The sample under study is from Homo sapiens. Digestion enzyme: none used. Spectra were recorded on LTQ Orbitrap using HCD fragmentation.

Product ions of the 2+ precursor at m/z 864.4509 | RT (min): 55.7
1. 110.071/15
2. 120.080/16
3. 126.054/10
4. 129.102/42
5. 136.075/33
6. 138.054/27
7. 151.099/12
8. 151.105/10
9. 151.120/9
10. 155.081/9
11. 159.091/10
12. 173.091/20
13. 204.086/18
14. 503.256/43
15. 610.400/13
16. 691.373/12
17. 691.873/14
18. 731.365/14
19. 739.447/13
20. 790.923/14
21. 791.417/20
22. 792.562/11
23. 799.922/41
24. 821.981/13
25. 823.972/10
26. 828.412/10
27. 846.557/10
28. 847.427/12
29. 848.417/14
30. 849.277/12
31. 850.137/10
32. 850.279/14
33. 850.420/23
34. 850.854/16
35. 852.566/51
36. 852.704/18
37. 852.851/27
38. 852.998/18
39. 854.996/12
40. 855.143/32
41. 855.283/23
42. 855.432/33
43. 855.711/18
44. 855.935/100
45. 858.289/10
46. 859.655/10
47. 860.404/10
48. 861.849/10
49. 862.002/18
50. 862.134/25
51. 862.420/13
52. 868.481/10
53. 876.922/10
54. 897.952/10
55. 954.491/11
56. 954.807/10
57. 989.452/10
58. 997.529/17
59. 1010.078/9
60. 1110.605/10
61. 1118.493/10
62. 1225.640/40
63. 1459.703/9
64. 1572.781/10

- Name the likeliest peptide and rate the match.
  RIQLVEEELDRAQE (near certain)

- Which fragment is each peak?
  y4 503.256; b5 610.400; b11++ 691.373; b11++ iso1 691.873; y6 731.365; b6 739.447; b13++ 790.923; b13++ iso1 791.417; prec-H2O++ 855.432; prec-NH3++ 855.935; y7 860.404; b7 868.481; y8 989.452; b8 997.529; b9 1110.605; y9 1118.493; b10 1225.640

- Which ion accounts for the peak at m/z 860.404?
  m/z 860.404 is labelled y7, which refers to the last 7 residues (ELDRAQE), charge 1+.